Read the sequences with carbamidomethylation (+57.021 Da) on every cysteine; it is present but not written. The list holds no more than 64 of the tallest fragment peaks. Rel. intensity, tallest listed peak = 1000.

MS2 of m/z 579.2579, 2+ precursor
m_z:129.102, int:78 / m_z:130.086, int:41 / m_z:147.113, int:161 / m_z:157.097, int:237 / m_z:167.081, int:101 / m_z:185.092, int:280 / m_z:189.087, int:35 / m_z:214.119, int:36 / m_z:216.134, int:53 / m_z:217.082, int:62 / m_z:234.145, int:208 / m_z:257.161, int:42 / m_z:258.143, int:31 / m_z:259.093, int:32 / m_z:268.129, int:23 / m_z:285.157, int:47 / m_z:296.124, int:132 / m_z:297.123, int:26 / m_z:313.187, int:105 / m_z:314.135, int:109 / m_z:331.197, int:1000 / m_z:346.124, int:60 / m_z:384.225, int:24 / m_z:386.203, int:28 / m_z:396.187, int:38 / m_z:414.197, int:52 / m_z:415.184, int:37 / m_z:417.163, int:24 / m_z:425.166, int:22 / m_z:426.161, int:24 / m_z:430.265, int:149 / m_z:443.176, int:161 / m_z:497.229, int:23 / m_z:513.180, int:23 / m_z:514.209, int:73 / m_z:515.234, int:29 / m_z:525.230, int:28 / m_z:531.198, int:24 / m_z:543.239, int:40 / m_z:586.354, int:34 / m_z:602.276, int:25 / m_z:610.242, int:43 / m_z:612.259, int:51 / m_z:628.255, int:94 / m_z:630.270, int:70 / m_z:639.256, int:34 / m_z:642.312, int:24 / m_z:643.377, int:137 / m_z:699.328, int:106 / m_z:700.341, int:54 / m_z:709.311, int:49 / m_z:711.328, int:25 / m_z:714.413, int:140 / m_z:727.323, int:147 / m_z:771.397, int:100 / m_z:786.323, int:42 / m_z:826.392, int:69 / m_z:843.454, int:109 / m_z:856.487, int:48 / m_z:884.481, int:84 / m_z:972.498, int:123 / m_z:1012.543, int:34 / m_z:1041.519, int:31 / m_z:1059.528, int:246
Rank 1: NGSLFCTACK
Assignment confidence: 0.85
Modified residues: only the fixed ones | Molecular formula: C47H76N14O16S2 | Monoisotopic mass: 1156.5005 Da | Mass error: +0.6 ppm | Explained intensity: 6% | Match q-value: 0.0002 | Observed mass: 1156.501 Da | Order not shown by the fragments: N1-L4, C6-C9
Fragment annotation: y1-H2O at 129.102, y1-NH3 at 130.086, y1 at 147.113, y5 at 639.256, y6 at 786.323

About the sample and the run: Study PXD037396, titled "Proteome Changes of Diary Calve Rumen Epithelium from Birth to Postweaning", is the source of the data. The sample was prepared from Bos taurus. The sample: strain: Holstein; material: rumen epithelium. The digesting enzyme was trypsin. Mass spectrometer Q Exactive HF, fragmentation HCD.